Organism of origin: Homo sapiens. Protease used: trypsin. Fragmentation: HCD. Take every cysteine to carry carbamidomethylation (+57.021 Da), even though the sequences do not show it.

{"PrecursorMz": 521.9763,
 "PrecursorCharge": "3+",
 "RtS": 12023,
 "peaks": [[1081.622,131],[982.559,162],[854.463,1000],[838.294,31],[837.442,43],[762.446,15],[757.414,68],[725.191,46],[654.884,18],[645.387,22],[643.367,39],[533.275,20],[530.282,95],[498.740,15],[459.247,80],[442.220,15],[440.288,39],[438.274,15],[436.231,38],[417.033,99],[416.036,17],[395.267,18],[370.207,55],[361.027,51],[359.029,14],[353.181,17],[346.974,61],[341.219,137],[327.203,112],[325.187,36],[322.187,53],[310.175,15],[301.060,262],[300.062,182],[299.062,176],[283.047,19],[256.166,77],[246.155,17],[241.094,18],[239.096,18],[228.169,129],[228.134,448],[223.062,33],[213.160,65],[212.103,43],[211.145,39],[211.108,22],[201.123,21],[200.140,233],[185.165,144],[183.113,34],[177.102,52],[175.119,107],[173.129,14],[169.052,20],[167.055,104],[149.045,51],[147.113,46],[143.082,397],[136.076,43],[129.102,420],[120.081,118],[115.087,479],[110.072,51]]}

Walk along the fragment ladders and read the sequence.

For precursor m/z 521.9763 and charge 3+: neutral mass 1562.907 Da.

We read the y series from the C-terminus, starting from water plus a proton (19.018):
y1 175.119: +156.101 = R
y2 322.187: +147.068 = F
y3 459.247: +137.060 = H
y4 530.282: +71.035 = A
y5 643.367: +113.085 = L/I
y6 757.414: +114.047 = N
y7 854.463: +97.049 = P
y8 982.559: +128.096 = K
y9 1081.622: +99.063 = V
Intact peptide (MH+) less the final y ion: 482.29 = a gap (residues unknown)

b series | from N-terminus | start H+ (1.007):
b(n) 143.082: +142.075 = a mass that would fit A + A
b(n) 256.166: +113.084 = L/I
b(n) 370.207: +114.041 = N

Joining the ladders at b 370.207 and y 1081.622: 113.09 = L/I

The steps fix <gap 142.075>LNLVKPNLAHFR, where a mass stands for residues that they leave open. L stands for leucine or isoleucine, which have the same mass.

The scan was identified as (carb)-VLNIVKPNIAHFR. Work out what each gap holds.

Gap 142.075 -> (carb)-V (142.074)
The peptide's calculated mass is 1562.905 Da.

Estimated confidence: confident, 99%
Assignments: 110.072 (Imm-H), 115.087 (a1), 120.081 (Imm-F), 143.082 (b1), 175.119 (y1), 185.165 (internal IV-CO), 200.140 (internal LN-CO), 212.103 (internal PN), 213.160 (internal IV), 228.134 (internal LN), 228.169 (a2), 256.166 (b2), 322.187 (y2), 325.187 (internal PNI), 327.203 (internal NIV), 341.219 (internal LNI), 353.181 (b3-NH3), 370.207 (b3), 436.231 (internal NIAH), 440.288 (internal LNIV), 442.220 (y3-NH3), 459.247 (y3), 530.282 (y4), 643.367 (y5), 654.884 (y11²⁺), 757.414 (y6), 837.442 (y7-NH3), 854.463 (y7), 982.559 (y8), 1081.622 (y9)